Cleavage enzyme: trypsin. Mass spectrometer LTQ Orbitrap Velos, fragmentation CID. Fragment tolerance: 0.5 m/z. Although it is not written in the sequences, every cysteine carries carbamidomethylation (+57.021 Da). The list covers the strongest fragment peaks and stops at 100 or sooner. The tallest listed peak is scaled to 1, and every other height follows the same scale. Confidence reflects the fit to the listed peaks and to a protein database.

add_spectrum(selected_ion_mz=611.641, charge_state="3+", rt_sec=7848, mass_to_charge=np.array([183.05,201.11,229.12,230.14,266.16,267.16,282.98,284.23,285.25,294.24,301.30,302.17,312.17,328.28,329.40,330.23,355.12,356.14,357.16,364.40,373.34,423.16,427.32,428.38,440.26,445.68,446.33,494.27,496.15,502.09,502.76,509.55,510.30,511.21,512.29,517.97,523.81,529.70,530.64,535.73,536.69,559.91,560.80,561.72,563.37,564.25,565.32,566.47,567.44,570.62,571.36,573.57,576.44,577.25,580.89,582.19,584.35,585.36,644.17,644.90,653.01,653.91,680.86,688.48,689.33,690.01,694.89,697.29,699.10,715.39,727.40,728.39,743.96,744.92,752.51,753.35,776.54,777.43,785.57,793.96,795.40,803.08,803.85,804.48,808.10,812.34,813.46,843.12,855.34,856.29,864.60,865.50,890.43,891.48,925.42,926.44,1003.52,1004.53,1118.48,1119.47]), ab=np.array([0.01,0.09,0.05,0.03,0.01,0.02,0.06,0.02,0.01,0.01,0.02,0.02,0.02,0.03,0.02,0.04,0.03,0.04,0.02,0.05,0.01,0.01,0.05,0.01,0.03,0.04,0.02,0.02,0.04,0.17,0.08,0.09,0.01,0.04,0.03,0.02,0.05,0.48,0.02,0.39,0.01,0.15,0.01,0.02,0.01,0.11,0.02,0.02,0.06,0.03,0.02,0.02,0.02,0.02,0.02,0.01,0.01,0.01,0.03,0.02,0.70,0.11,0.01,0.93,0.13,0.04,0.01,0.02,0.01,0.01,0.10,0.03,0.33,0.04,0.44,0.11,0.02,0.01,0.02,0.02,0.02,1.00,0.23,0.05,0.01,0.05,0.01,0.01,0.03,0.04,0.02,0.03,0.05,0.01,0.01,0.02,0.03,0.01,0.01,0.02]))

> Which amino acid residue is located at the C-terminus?
R = arginine.

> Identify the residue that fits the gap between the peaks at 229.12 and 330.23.
The spacing comes out at 101.11. That corresponds to threonine (T), residue mass 101.05.

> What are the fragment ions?
328.28: y2+
427.32: y3+
564.25: y4+
727.40: y5+
890.43: y6+
1003.52: y7+
502.76: y7++
559.91: y8++
653.01: y9++
688.48: y10++
752.51: y11++
803.08: y12++
535.73: y12+++
229.12: b2+
330.23: b3+
312.17: b3-H2O+
440.26: b4-H2O+
511.21: b5-H2O+
812.34: b7-H2O+
926.44: b8-NH3+
201.11: a2+
428.38: y3+ M+1
565.32: y4+ M+1
728.39: y5+ M+1
813.46: b7-H2O+ M+1
891.48: y6+ M+1
1004.53: y7+ M+1

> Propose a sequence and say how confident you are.
DLTQAWDLYYHVFR[+6.0201] 99%